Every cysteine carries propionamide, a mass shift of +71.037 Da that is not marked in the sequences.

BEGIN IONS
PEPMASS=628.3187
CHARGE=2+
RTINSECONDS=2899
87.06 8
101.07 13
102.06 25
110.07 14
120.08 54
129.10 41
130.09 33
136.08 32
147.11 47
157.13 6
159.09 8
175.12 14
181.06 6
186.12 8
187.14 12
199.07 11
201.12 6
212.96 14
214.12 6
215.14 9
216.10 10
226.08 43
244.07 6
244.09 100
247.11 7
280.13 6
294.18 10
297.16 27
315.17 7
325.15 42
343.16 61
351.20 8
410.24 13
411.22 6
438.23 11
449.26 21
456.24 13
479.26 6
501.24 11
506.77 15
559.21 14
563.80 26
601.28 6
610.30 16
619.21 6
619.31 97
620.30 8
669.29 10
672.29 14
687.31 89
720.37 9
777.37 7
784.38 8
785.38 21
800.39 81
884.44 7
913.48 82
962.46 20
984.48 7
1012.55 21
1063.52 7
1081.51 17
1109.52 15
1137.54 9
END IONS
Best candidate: ENVLIGEGAGFK plus a sodium ion in place of a proton (+21.982 Da), site not determined
Posterior probability: 0.90
Protein: Medium-chain specific acyl-CoA dehydrogenase, mitochondrial (ACADM, Q3SZB4) | Residues: 260-271 | Organism: Bos taurus | Observed mass: 1254.623 Da
Peak identities: imm(N) at 87.06, a1 at 102.06, imm(F) at 120.08, y1-H2O at 129.10, y1-NH3 at 130.09, y1 at 147.11, NV-CO internal at 186.12, NV internal at 214.12, a2 at 216.10, b2-H2O at 226.08, b2 at 244.09, y2 at 294.18, a3 at 315.17, b3-H2O at 325.15, b3 at 343.16, y3 at 351.20, b4-H2O at 438.23, b4 at 456.24, y5 at 479.26, y10(2+) at 506.77, y11(2+) at 563.80, parent-H2O(2+) at 619.31, y7-H2O at 669.29, y7 at 687.31, b7 at 777.37, y8 at 800.39, y9 at 913.48, b10 at 962.46, y10 at 1012.55, b11 at 1109.52

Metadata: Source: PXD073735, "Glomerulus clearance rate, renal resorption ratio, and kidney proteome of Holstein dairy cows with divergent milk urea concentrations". Organism of origin: Bos taurus. Recorded for this sample: strain: German Holstein; material: kidney cortex and medulla; medium: total mixed ration, 15% crude protein. Enzymatic digestion was performed using trypsin. These spectra were measured on Q Exactive HF.